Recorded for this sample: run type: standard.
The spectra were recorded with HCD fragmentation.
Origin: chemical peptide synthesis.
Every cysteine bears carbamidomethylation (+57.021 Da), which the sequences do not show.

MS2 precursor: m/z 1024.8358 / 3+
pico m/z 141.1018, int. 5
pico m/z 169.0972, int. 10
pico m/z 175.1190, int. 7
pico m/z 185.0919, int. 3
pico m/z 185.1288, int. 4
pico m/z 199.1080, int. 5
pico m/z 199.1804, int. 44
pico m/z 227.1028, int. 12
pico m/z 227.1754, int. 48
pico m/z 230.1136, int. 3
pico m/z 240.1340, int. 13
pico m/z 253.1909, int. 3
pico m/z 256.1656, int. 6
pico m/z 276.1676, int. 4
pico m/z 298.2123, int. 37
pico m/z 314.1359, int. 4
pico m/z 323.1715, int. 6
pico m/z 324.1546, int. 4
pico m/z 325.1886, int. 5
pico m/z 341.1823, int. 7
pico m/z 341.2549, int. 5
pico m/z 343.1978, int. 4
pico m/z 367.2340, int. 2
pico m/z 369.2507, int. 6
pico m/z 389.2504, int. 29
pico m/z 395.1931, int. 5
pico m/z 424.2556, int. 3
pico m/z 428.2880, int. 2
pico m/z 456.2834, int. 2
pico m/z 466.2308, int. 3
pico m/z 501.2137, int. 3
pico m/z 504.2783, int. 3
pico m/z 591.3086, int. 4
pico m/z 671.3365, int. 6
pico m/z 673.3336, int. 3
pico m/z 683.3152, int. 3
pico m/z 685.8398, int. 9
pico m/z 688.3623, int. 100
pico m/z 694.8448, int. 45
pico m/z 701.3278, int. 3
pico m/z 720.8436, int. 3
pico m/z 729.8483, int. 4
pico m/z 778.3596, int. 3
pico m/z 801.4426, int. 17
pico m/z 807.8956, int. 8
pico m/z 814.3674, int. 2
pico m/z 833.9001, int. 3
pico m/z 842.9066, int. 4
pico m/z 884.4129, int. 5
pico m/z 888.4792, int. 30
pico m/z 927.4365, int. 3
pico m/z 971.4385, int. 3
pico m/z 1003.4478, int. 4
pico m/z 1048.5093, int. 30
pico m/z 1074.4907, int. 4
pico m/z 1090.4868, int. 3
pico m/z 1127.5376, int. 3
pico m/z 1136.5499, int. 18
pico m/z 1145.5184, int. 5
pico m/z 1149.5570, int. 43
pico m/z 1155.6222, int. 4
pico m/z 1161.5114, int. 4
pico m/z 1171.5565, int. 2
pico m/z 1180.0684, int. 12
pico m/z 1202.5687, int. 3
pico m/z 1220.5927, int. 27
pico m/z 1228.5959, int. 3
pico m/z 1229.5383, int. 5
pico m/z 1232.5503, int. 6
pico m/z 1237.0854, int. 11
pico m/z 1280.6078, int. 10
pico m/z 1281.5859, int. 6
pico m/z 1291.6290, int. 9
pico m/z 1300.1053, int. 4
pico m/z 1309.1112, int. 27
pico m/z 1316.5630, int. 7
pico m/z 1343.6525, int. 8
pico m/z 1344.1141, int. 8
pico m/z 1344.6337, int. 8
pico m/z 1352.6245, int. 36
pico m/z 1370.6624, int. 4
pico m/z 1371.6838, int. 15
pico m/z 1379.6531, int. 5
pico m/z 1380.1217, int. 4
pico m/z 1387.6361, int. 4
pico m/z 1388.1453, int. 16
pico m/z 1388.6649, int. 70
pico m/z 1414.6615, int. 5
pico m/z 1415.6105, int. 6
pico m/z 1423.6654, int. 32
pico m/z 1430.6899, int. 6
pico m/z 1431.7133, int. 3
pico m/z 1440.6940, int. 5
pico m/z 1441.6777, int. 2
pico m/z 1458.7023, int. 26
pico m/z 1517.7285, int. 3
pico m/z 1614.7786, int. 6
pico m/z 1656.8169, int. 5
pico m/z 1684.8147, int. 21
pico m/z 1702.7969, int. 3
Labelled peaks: y1 (175.1190), y2 (276.1676), y3 (389.2504), y4 (504.2783), y5 (591.3086), y6 (688.3623), y7 (801.4426), y8 (888.4792), y9 (1048.5093), y10 (1149.5570), y11 (1220.5927), y12 (1291.6290), y13^2+ (694.8448), y14 (1517.7285), y15 (1614.7786), y15^2+ (807.8956), y22^2+ (1180.0684), y23^2+ (1237.0854), y24^2+ (1280.6078), y25^2+ (1309.1112), y26^2+ (1352.6245), y27^2+ (1388.1453), y28^2+ (1423.6654), b2 (227.1754), b3 (298.2123), b4 (369.2507), b5 (456.2834), b12 (1155.6222), b14 (1371.6838), b17 (1684.8147), b17^2+ (842.9066), y6-17 (671.3365), y13-18 (1370.6624), y13-18^2+ (685.8398), y22-17^2+ (1171.5565), y25-18^2+ (1300.1053), y26-17^2+ (1344.1141), y28-18^2+ (1414.6615), b15-18 (1440.6940), b15-17 (1441.6777), b17-18^2+ (833.9001), a2 (199.1804), a4 (341.2549), a5 (428.2880), a17 (1656.8169), internal PA-28 (141.1018), internal PA (169.0972), internal SP (185.0919), internal LA (185.1288), internal PT (199.1080), internal PE (227.1028), internal AAS (230.1136), internal PAA (240.1340), internal LAA (256.1656), internal ESP (314.1359), internal PEP (324.1546), internal PAAT (341.1823), internal LAAS (343.1978), internal PEPA (395.1931), internal PEPAA (466.2308), internal PAATC (501.2137)
What it could be: {"LLAASGSNSPTRSESPEPAATCSLPSDLTR": "high"}
PTMs: only the fixed ones; Error: +0.9 ppm; Matched intensity: 76%; Backbone bonds with an ion: 24 of 29; Measured neutral mass: 3071.486 Da